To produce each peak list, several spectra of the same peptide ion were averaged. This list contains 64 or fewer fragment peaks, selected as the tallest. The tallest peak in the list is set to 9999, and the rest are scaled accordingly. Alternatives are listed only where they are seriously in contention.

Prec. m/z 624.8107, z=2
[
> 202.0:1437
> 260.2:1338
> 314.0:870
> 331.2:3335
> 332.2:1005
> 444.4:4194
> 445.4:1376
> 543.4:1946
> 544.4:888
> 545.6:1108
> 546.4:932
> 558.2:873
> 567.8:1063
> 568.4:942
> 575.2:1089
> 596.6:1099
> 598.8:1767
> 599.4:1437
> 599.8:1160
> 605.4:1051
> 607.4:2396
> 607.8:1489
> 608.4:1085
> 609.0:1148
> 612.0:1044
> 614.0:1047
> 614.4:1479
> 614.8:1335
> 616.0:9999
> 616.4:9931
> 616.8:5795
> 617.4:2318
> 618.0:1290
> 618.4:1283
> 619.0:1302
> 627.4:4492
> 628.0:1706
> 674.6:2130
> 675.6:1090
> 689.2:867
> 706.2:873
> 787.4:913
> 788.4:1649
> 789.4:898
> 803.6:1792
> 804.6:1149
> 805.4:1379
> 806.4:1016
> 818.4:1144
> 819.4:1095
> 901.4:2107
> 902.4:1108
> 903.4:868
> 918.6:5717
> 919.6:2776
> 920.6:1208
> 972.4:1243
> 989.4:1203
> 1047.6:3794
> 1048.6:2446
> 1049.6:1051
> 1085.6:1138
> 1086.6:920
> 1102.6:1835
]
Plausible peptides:
- NSEDEMVLALK: 0.99
Mods: none; Chemical formula: C52H89N13O20S; Theoretical neutral mass: 1247.6068 Da; Intensity explained: 48%; Cleavages seen: 8 of 10
Assigned peaks: 260.2 y2; 444.4 y4; 543.4 y5; 674.6 y6; 803.6 y7; 918.6 y8; 1047.6 y9; 331.2 b3; 575.2 b5; 805.4 b7; 1102.6 b10; 558.2 b5-NH3; 787.4 b7-H2O; 788.4 b7-NH3; 901.4 b8-NH3; 1085.6 b10-NH3; 616.0 parent-H2O 2+; 445.4 y4 13C; 544.4 y5 13C; 675.6 y6 13C; 789.4 b7-NH3 13C; 804.6 y7 13C; 902.4 b8-NH3 13C; 919.6 y8 13C; 1048.6 y9 13C; 1086.6 b10-NH3 13C

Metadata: Sample from Danio rerio. Fragmentation: CID. Expect fragment mass errors of up to 0.5 m/z.